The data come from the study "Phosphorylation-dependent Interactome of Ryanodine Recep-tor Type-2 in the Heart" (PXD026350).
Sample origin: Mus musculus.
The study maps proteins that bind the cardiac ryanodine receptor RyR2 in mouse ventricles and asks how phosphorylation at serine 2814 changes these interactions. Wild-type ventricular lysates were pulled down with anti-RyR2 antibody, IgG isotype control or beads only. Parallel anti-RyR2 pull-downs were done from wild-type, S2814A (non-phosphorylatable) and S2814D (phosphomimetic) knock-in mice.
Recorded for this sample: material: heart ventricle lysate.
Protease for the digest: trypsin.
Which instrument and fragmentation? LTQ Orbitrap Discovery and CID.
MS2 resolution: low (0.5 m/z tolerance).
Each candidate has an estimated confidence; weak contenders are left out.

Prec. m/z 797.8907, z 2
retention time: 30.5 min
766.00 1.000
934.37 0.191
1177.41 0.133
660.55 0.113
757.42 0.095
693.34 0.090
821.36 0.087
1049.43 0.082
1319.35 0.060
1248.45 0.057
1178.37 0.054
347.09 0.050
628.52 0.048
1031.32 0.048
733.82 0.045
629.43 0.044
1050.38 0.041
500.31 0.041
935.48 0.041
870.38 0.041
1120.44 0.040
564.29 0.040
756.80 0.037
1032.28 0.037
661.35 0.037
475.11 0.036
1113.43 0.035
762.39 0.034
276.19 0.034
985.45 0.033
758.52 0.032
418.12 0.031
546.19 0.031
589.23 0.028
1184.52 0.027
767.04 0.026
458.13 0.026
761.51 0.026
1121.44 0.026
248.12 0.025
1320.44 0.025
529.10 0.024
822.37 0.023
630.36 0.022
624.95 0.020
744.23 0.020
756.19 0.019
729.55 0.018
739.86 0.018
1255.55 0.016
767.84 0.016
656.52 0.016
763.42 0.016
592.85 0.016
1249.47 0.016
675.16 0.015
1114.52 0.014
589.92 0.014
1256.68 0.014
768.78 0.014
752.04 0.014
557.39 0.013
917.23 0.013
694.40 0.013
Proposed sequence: [Carbamidomethyl]-AFAAGADIKEM[Oxidation]QNR
Assignment confidence: likely, 65%
Competing matches: none
Ion assignments:
766.00 1.000 <n/a>
934.37 0.191 <y7+>
1177.41 0.133 <y10+>
660.55 0.113 <y12++>
757.42 0.095 <n/a>
693.34 0.090 <y5+>
821.36 0.087 <y6+>
1049.43 0.082 <y8+>
1319.35 0.060 <n/a>
1248.45 0.057 <y11+>
1178.37 0.054 <n/a>
347.09 0.050 <b3+>
628.52 0.048 <n/a>
1031.32 0.048 <n/a>
733.82 0.045 <y13++>
629.43 0.044 <n/a>
1050.38 0.041 <y8+ 13C>
500.31 0.041 <n/a>
935.48 0.041 <y7+ 13C>
870.38 0.041 <n/a>
1120.44 0.040 <y9+>
564.29 0.040 <y4+>
756.80 0.037 <n/a>
1032.28 0.037 <n/a>
661.35 0.037 <n/a>
475.11 0.036 <b5+>
1113.43 0.035 <n/a>
762.39 0.034 <n/a>
276.19 0.034 <b2+>
985.45 0.033 <n/a>
758.52 0.032 <n/a>
418.12 0.031 <b4+>
546.19 0.031 <n/a>
589.23 0.028 <y10++>
1184.52 0.027 <n/a>
767.04 0.026 <n/a>
458.13 0.026 <n/a>
761.51 0.026 <n/a>
1121.44 0.026 <y9+ 13C>
248.12 0.025 <a2+>
1320.44 0.025 <n/a>
529.10 0.024 <n/a>
822.37 0.023 <y6+ 13C>
630.36 0.022 <n/a>
624.95 0.020 <y11++>
744.23 0.020 <n/a>
756.19 0.019 <n/a>
729.55 0.018 <n/a>
739.86 0.018 <n/a>
1255.55 0.016 <n/a>
767.84 0.016 <n/a>
656.52 0.016 <n/a>
763.42 0.016 <n/a>
592.85 0.016 <n/a>
1249.47 0.016 <y11+ 13C>
675.16 0.015 <n/a>
1114.52 0.014 <n/a>
589.92 0.014 <n/a>
1256.68 0.014 <n/a>
768.78 0.014 <n/a>
752.04 0.014 <n/a>
557.39 0.013 <n/a>
917.23 0.013 <n/a>
694.40 0.013 <y5+ 13C>